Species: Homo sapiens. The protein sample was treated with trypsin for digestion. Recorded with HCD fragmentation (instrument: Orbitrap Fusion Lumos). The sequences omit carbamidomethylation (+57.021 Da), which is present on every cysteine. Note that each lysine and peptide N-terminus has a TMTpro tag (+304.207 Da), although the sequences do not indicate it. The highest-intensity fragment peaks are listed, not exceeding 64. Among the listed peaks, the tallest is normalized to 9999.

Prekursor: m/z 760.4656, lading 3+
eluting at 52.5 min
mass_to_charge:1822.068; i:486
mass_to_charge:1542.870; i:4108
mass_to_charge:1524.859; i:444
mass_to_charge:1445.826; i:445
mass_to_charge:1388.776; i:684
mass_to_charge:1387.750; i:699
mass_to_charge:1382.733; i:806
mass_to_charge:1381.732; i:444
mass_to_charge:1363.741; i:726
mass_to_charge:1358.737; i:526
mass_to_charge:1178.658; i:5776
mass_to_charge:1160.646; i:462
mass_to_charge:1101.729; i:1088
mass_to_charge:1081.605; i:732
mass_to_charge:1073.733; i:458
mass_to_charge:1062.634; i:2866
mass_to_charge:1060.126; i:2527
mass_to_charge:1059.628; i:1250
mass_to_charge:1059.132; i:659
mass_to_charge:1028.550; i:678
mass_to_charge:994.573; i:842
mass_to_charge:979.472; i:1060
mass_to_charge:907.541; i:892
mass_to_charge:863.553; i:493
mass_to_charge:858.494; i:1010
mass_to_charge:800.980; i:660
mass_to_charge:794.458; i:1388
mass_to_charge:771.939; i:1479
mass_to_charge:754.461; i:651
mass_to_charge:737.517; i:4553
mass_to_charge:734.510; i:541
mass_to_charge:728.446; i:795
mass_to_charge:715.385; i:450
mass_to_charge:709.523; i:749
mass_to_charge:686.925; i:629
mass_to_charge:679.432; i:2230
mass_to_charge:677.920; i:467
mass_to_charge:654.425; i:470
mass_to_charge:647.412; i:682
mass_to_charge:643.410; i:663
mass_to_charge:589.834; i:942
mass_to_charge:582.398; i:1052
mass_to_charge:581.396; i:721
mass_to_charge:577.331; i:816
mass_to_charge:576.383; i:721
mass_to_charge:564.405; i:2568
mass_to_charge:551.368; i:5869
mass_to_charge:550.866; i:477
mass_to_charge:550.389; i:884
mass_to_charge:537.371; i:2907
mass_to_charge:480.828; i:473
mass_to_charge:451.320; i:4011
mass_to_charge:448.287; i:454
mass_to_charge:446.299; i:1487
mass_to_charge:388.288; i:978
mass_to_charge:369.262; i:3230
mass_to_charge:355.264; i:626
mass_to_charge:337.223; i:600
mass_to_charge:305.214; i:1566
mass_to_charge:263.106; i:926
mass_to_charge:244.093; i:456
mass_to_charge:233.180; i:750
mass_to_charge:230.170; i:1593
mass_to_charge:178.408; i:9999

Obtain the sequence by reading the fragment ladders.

The precursor has m/z 760.4656 and charge 3+, which gives a neutral mass of 2278.375 Da.

Start at 19.018 (water plus a proton) and follow the y series from the C-terminus:
y1 451.320: +432.302 = K(+304.21)
y2 564.405: +113.085 = L/I
y3 679.432: +115.027 = D
y4 794.458: +115.026 = D
y5 907.541: +113.083 = L/I
y6 994.573: +87.032 = S
y7 1081.605: +87.032 = S
y8 1178.658: +97.053 = P
y 1445.826: +267.168 = an unresolved gap
y 1542.870: +97.044 = P
Remainder from the last y ion to MH+: 736.51 = K(+304.21) with the terminal +304.21

b series, reading in from the N-terminus, initial value a proton (1.007):
b1 737.517: +736.510 = K(+304.21) with the terminal +304.21
b 1101.729: +364.212 = an unresolved gap

Partial sequence: KP<gap 267.168>PSSLDDLK. Read L as L or I.

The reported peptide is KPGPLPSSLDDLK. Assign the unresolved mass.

Gap 267.168 -> GPL (267.158)
Whole peptide: calculated 2278.372 Da, measured 2278.375.

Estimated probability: 0.99
Assigned peaks: 451.320 y1, 564.405 y2, 679.432 y3, 794.458 y4, 907.541 y5, 994.573 y6, 1081.605 y7, 1178.658 y8, 589.834 y8++, 1445.826 y11, 1542.870 y12, 771.939 y12++, 737.517 b1, 369.262 b1++, 446.299 b3++, 1101.729 b5, 551.368 b5++, 643.410 b7++, 686.925 b8++, 800.980 b10++, 858.494 b11++, 1160.646 y8-H2O, 1524.859 y12-H2O, 677.920 b8-H2O++, 709.523 a1, 1073.733 a5, 754.461 precursor-H2O+++, 305.214 tag ion